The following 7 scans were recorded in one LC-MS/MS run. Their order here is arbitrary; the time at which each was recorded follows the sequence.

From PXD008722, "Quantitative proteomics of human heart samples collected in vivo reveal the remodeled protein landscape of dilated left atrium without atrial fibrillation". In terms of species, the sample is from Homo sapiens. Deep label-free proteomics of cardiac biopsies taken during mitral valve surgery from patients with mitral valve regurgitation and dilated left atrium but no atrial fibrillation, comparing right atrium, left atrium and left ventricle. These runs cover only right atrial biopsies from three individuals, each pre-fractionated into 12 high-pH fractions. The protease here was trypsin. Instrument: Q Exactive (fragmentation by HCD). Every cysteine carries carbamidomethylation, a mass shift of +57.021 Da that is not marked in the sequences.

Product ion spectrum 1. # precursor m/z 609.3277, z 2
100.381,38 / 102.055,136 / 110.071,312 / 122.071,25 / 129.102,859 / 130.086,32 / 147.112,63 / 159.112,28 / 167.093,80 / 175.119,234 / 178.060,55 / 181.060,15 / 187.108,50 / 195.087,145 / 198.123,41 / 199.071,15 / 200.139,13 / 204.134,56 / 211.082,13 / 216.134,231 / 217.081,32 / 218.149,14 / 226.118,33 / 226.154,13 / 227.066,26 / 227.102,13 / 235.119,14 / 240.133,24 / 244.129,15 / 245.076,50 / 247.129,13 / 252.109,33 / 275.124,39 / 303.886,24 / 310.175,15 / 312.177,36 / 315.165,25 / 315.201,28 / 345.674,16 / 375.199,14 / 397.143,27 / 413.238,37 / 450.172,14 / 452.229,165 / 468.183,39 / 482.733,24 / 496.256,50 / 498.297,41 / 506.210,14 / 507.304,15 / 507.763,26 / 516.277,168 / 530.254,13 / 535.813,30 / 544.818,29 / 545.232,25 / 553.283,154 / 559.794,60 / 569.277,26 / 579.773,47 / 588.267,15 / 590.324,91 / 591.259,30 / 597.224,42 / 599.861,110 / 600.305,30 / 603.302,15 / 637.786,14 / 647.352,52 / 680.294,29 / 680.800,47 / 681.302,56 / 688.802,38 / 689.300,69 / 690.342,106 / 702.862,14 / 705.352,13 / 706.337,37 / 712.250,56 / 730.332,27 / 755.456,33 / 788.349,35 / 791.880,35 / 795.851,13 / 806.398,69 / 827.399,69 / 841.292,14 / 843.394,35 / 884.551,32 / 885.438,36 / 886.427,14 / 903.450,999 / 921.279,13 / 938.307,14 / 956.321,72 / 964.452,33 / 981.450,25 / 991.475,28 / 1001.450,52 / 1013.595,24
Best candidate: VSKPTDSKAER - 0.99
Explained peaks: 175.119 = y1, 375.199 = y3, 590.324 = y5, 705.352 = y6, 806.398 = y7, 903.450 = y8, 452.229 = y8^2, 516.277 = y9^2, 559.794 = y10^2, 187.108 = b2, 315.201 = b3, 885.438 = y8-H2O, 886.427 = y8-NH3, 507.763 = y9-NH3^2, 159.112 = a2, 102.055 = Imm-E
Retention time: 5.8 min

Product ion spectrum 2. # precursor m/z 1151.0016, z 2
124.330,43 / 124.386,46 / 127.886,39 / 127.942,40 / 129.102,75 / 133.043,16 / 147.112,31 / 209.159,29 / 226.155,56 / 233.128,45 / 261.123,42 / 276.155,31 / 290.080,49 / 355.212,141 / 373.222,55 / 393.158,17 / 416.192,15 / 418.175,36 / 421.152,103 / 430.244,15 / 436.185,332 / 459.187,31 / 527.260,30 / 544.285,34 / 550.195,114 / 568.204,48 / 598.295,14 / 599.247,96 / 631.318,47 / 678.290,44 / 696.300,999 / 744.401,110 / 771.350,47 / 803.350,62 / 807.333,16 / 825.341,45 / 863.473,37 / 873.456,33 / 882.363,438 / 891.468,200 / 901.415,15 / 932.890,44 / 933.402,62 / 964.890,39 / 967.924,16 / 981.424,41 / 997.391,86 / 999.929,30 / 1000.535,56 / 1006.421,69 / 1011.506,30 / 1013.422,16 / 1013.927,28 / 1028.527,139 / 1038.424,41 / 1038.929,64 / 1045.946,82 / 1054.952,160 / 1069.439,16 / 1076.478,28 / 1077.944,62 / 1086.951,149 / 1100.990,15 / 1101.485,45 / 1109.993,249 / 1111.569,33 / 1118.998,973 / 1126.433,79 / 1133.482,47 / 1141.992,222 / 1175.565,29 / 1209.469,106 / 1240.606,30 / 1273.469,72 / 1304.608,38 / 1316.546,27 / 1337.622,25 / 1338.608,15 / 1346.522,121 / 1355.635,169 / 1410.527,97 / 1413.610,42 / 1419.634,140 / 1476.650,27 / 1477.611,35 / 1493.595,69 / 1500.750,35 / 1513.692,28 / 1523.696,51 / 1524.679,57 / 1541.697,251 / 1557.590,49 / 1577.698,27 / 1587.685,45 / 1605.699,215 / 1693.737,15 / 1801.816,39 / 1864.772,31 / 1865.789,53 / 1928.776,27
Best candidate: KPFGNSLFHM[Oxidation]EDGEPYCEK - 0.99
Explained peaks: 147.112 = y1, 276.155 = y2, 436.185 = y3, 599.247 = y4, 696.300 = y5, 825.341 = y6, 882.363 = y7, 997.391 = y8, 1126.433 = y9, 1273.469 = y10, 1410.527 = y11, 1557.590 = y12, 1928.776 = y16, 964.890 = y16^2, 1038.424 = y17^2, 1086.951 = y18^2, 226.155 = b2, 373.222 = b3, 430.244 = b4, 544.285 = b5, 631.318 = b6, 744.401 = b7, 891.468 = b8, 1028.527 = b9, 1175.565 = b10, 1304.608 = b11, 1419.634 = b12, 1476.650 = b13, 1605.699 = b14, 803.350 = b14^2, 933.402 = b16^2, 1013.422 = b17^2, 1077.944 = b18^2, 129.102 = y1-H2O, 418.175 = y3-H2O, 678.290 = y5-H2O, 807.333 = y6-H2O, 1209.469 = y10-CH4SO, 1346.522 = y11-CH4SO, 1493.595 = y12-CH4SO, 1864.772 = y16-CH4SO, 932.890 = y16-CH4SO^2, 1006.421 = y17-CH4SO^2, 1054.952 = y18-CH4SO^2, 355.212 = b3-H2O, 527.260 = b5-NH3, 873.456 = b8-H2O, 1011.506 = b9-NH3, 1111.569 = b10-CH4SO, 1240.606 = b11-CH4SO, 1355.635 = b12-CH4SO, 1541.697 = b14-CH4SO, 1587.685 = b14-H2O, 1801.816 = b16-CH4SO, 1069.439 = b18-NH3^2, 863.473 = a8, 1000.535 = a9, 1577.698 = a14, 1118.998 = parent-CH4SO^2, 1141.992 = parent-H2O^2, 233.128 = PY-CO internal, 261.123 = PY internal, 290.080 = CE internal, 416.192 = PFGN internal, 421.152 = PYC internal, 550.195 = EPYC internal, 133.043 = Imm-C(cam), 1013.927 = b17^2 iso1, 1038.929 = y17^2 iso1, 1865.789 = y16-CH4SO iso1
Retention time: 32.7 min

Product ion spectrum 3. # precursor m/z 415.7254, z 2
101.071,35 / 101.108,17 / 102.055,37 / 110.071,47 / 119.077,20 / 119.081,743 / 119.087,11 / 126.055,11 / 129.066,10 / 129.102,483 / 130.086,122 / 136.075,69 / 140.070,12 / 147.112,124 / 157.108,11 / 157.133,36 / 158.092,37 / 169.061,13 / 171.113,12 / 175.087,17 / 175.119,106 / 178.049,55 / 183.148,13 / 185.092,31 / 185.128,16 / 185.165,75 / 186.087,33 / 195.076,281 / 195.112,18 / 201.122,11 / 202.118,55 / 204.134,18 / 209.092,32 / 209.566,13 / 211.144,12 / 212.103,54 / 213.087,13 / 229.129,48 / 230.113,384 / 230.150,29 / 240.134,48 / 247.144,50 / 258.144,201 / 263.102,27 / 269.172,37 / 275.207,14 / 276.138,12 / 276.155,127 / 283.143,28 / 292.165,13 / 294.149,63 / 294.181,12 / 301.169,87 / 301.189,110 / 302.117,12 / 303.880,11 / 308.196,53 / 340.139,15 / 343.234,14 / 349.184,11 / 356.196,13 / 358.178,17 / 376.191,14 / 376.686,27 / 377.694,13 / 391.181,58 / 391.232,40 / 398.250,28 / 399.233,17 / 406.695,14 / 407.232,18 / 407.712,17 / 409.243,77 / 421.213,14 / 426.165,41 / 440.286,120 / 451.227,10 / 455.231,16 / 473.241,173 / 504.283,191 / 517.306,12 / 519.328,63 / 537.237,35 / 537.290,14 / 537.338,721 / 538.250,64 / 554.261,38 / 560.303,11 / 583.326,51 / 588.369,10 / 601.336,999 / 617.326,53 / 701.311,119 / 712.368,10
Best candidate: TQPPLM[Oxidation]K - 0.99
Explained peaks: 147.112 = y1, 294.149 = y2, 407.232 = y3, 504.283 = y4, 601.336 = y5, 301.169 = y5^2, 230.113 = b2, 129.102 = y1-H2O, 130.086 = y1-NH3, 230.150 = y2-CH4SO, 276.138 = y2-H2O, 343.234 = y3-CH4SO, 440.286 = y4-CH4SO, 537.338 = y5-CH4SO, 269.172 = y5-CH4SO^2, 712.368 = y6-NH3, 212.103 = b2-H2O, 213.087 = b2-NH3, 202.118 = a2, 308.196 = PPL internal, 358.178 = PLM[Oxidation] internal, 455.231 = PPLM[Oxidation] internal, 101.071 = Imm-Q, 101.108 = Imm-K
Retention time: 10.8 min

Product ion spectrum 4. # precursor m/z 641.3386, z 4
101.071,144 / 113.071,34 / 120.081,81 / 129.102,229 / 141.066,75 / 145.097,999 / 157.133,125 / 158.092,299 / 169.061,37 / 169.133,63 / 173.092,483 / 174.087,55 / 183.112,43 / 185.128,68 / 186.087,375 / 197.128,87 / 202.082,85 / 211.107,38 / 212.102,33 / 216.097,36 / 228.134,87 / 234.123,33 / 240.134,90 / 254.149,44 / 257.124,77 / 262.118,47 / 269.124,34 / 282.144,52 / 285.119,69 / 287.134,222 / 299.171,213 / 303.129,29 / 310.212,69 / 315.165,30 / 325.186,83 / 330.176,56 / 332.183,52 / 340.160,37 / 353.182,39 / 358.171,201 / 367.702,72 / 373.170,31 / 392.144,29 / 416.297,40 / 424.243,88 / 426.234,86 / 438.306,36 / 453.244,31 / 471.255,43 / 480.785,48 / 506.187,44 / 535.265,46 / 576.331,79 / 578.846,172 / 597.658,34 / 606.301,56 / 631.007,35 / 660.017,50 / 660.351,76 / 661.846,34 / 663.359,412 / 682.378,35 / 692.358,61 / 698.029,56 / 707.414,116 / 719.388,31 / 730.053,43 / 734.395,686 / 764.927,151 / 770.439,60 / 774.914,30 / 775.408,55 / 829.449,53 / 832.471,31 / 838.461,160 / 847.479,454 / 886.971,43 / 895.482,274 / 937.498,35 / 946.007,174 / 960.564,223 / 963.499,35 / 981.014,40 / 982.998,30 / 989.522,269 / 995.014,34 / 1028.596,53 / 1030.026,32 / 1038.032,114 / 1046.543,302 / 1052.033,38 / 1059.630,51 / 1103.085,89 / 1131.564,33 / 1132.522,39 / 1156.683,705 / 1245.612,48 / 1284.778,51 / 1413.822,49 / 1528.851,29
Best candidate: TANALNSTNFDEKPVIIASCLRK - 0.99
Explained peaks: 416.297 = y3, 576.331 = y4, 663.359 = y5, 332.183 = y5^2, 734.395 = y6, 367.702 = y6^2, 847.479 = y7, 424.243 = y7^2, 960.564 = y8, 480.785 = y8^2, 1059.630 = y9, 1156.683 = y10, 578.846 = y10^2, 1284.778 = y11, 1413.822 = y12, 707.414 = y12^2, 1528.851 = y13, 764.927 = y13^2, 838.461 = y14^2, 895.482 = y15^2, 946.007 = y16^2, 631.007 = y16^3, 989.522 = y17^2, 660.017 = y17^3, 1046.543 = y18^2, 698.029 = y18^3, 1103.085 = y19^2, 173.092 = b2, 287.134 = b3, 358.171 = b4, 471.255 = b5, 129.102 = y1-H2O, 829.449 = y14-H2O^2, 886.971 = y15-NH3^2, 937.498 = y16-NH3^2, 981.014 = y17-NH3^2, 1038.032 = y18-NH3^2, 269.124 = b3-H2O, 340.160 = b4-H2O, 453.244 = b5-H2O, 145.097 = a2, 330.176 = a4, 157.133 = AL-CO internal, 158.092 = AN-CO internal, 169.133 = PV-CO internal, 174.087 = NS-CO internal, 185.128 = AL internal, 186.087 = AN internal, 197.128 = PV internal, 202.082 = NS internal, 216.097 = TN internal, 228.134 = LN internal, 234.123 = NF-CO internal, 257.124 = ANA internal, 262.118 = NF internal, 285.119 = NST-H2O internal, 299.171 = NAL internal, 303.129 = NST internal, 310.212 = PVI internal, 315.165 = LNS internal, 373.170 = DEK internal, 392.144 = FDE internal, 438.306 = KPVI internal, 506.187 = NFDE internal, 120.081 = Imm-F, 660.351 = y17^3 iso1
Retention time: 42.8 min

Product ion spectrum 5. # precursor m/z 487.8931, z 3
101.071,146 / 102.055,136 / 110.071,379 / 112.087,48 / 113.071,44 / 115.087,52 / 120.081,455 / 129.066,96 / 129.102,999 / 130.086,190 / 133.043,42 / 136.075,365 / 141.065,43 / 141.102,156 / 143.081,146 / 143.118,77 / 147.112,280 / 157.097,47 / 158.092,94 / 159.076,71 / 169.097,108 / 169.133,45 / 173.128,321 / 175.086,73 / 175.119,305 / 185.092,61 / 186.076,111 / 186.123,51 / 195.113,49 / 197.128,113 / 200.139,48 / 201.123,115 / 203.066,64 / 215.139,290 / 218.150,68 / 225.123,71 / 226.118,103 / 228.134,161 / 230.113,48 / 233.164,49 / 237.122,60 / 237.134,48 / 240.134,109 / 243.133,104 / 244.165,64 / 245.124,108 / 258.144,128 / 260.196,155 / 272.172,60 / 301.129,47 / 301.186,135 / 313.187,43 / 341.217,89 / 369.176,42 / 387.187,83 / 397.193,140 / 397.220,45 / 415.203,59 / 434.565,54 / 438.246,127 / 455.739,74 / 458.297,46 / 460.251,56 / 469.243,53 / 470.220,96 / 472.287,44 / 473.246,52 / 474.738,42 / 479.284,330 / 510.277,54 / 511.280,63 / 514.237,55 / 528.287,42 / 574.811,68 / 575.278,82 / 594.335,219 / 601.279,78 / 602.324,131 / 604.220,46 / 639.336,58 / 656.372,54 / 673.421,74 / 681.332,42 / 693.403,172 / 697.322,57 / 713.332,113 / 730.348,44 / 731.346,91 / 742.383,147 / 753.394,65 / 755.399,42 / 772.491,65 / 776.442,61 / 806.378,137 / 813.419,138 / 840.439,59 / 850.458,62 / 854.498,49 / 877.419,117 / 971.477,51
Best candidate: AGTNM[Oxidation]MM[Oxidation]VGVHGPK - 0.85 or AGTNMM[Oxidation]M[Oxidation]VGVHGPK - 0.10
The peaks do not settle the modification site.
Explained peaks for the first candidate: 147.112 = y1, 244.165 = y2, 301.186 = y3, 438.246 = y4, 594.335 = y6, 693.403 = y7, 840.439 = y8, 971.477 = y9, 129.066 = b2, 230.113 = b3, 129.102 = y1-H2O, 130.086 = y1-NH3, 776.442 = y8-CH4SO, 604.220 = b6-H2O, 101.071 = a2, 110.071 = Imm-H
Retention time: 18.4 min

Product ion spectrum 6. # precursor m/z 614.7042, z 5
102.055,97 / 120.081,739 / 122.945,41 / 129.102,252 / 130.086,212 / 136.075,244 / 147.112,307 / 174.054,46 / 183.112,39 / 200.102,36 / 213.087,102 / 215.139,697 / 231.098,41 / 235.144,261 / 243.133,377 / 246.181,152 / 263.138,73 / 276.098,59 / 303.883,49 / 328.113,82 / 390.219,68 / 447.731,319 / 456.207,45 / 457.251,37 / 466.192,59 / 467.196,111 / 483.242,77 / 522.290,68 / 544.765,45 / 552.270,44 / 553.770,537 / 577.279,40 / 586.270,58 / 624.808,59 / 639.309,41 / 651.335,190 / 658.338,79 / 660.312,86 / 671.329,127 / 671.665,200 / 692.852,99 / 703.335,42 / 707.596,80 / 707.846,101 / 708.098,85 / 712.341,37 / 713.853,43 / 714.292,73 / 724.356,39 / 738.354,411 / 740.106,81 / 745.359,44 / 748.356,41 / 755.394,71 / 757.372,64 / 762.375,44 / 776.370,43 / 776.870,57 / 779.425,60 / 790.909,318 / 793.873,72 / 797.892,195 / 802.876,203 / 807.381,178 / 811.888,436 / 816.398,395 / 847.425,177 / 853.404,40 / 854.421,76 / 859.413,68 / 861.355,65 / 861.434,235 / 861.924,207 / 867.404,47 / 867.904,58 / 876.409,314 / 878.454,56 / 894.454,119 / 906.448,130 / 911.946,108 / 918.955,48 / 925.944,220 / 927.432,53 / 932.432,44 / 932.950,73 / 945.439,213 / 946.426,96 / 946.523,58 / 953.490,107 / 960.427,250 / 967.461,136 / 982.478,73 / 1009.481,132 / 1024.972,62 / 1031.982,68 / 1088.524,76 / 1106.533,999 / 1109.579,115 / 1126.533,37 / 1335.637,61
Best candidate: LEAQTRPFDIRTECFVPDDKEEFVK - 0.99
Explained peaks: 147.112 = y1, 246.181 = y2, 522.290 = y4, 651.335 = y5, 779.425 = y6, 390.219 = y6^2, 894.454 = y7, 447.731 = y7^2, 1009.481 = y8, 1106.533 = y9, 553.770 = y9^2, 671.329 = y16^3, 243.133 = b2, 859.413 = b14^2, 932.950 = b15^2, 982.478 = b16^2, 1088.524 = b18^2, 129.102 = y1-H2O, 130.086 = y1-NH3, 544.765 = y9-H2O^2, 1335.637 = y11-NH3, 215.139 = a2, 328.113 = PDD internal, 456.207 = PDDK internal, 457.251 = AQTR internal, 714.292 = PDDKEE internal, 102.055 = Imm-E, 120.081 = Imm-F, 671.665 = y16^3 iso1
Retention time: 47.0 min

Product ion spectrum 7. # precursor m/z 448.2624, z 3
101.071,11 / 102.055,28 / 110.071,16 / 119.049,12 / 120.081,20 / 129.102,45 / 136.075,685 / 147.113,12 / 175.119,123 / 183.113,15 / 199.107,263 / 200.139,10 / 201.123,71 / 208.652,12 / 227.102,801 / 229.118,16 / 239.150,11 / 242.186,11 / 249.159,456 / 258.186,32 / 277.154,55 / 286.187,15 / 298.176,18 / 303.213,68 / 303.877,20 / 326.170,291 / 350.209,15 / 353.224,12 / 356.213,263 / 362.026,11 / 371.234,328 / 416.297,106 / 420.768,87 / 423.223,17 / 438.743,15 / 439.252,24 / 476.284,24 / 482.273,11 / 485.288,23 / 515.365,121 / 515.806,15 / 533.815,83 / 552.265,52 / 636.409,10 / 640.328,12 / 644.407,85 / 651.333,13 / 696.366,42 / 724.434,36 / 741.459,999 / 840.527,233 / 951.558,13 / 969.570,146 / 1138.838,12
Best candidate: LYPEVPEVLKR - 0.99
Explained peaks: 175.119 = y1, 303.213 = y2, 416.297 = y3, 208.652 = y3^2, 515.365 = y4, 258.186 = y4^2, 644.407 = y5, 741.459 = y6, 371.234 = y6^2, 840.527 = y7, 420.768 = y7^2, 969.570 = y8, 485.288 = y8^2, 533.815 = y9^2, 356.213 = y9^3, 277.154 = b2, 286.187 = y2-NH3, 200.139 = y3-NH3^2, 724.434 = y6-NH3, 951.558 = y8-H2O, 476.284 = y8-H2O^2, 249.159 = a2, 199.107 = PE-CO internal, 201.123 = EV-CO internal, 227.102 = PE internal, 229.118 = EV internal, 242.186 = LK internal, 326.170 = PEV internal, 423.223 = PEVP internal, 439.252 = PEVL internal, 552.265 = PEVPE internal, 651.333 = PEVPEV internal, 102.055 = Imm-E, 136.075 = Imm-Y
Retention time: 40.1 min